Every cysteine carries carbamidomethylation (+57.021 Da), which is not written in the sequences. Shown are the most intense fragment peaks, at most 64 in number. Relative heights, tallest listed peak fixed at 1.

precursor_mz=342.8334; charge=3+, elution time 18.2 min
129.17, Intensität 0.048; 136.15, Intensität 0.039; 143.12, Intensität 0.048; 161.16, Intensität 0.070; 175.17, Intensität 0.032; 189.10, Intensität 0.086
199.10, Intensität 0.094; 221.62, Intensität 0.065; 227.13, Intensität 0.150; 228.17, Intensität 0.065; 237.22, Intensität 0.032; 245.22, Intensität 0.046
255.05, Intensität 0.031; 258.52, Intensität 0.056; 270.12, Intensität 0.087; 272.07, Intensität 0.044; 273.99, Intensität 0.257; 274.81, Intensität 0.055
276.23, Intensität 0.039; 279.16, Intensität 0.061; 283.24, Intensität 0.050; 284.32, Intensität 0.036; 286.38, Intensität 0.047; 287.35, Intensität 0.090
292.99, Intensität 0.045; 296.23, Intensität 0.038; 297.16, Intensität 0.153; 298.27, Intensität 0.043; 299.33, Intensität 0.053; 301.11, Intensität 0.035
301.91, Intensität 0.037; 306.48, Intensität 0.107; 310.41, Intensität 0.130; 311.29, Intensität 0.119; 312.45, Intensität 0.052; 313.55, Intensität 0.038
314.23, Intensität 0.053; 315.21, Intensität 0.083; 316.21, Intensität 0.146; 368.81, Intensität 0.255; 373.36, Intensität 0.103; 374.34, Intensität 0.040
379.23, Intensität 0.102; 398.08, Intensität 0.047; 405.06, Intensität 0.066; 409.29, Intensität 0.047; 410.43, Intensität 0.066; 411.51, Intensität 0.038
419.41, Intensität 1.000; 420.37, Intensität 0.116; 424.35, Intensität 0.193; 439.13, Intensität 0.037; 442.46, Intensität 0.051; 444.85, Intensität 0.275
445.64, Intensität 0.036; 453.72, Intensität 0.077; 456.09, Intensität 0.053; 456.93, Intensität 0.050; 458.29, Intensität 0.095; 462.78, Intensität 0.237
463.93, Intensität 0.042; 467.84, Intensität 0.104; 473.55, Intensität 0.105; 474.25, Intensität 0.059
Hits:
- TSTYGHFGR selected as M+1	secure
Modifications: none; Chemical formula: C45H64N14O14; Calculated mass: 1024.4726 Da; Explained intensity: 33%; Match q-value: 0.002
Ions assigned: 175.17: y1; 379.23: y3; 287.35: y5 2+; 368.81: y6 2+; 419.41: y7 2+; 462.78: y8 2+; 189.10: b2; 227.13: b4 2+; 136.15: Y immonium

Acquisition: The specimen is from Drosophila melanogaster. The study asks how the EGFR pathway regulates Hedgehog signalling and cytoneme behaviour in Drosophila epithelia, with a focus on the Hh co-receptor Ihog. To find Ihog-binding proteins, larvae expressing Ihog-RFP or RFP alone were lysed, the tagged proteins were pulled down with RFP-Trap beads, and the co-precipitated proteins were identified by LC-MS/MS. Sample conditions: material: whole larvae; genotype: act-Gal4, Gal80ts > UAS-Ihog-RFP; treatment: RFP-Trap pull-down of Ihog-RFP; time: 18 h transgene expression; extract: RFP-Trap immunoprecipitate. Enzymatic digestion was performed using trypsin. Instrument = LTQ Orbitrap Velos; fragmentation = CID. Low-resolution MS/MS; allow 0.5 m/z on fragment masses.